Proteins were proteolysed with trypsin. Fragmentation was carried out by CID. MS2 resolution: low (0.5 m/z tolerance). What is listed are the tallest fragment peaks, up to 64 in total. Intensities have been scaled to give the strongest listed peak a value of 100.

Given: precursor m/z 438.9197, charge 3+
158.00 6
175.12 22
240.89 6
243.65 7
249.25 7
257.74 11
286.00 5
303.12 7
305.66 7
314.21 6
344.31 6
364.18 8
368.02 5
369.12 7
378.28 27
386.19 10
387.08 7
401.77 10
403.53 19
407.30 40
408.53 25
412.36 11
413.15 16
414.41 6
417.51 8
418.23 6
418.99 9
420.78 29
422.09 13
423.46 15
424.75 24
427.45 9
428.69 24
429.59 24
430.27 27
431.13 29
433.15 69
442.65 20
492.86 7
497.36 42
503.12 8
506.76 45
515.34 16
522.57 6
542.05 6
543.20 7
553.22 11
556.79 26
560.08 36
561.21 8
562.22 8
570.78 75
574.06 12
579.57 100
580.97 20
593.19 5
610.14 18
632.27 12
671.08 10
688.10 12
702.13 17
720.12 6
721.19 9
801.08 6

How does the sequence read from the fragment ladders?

The precursor m/z of 438.9197 at charge 3+ translates to a neutral mass of 1313.737 Da.

y series, reading in from the C-terminus, initial value water plus a proton (19.018):
y1 175.12: +156.10 = R
y2 303.12: +128.00 = Q
y3 431.13: +128.01 = Q
y4 560.08: +128.95 = E
y5 688.10: +128.02 = Q
Between the last y ion and the whole peptide (MH+): 626.64 = a stretch that the mass alone does not identify

Together the steps give [626.64]QEQQR, with each open stretch written as its mass.

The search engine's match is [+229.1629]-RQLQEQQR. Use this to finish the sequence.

[+229.1629]-RQL accounts for the 626.64 gap (calc. 626.407).
Peptide mass: 1313.737 Da (calculated).

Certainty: 99%
Peak assignments: 158.00 -> y1-NH3, 175.12 -> y1, 257.74 -> b2++, 303.12 -> y2, 314.21 -> b3++, 378.28 -> b4++, 386.19 -> b1, 413.15 -> y3-H2O, 431.13 -> y3, 433.15 -> precursor-H2O+++, 442.65 -> b5++, 506.76 -> b6++, 543.20 -> y4-NH3, 560.08 -> y4, 561.21 -> y4 13C, 570.78 -> b7++, 688.10 -> y5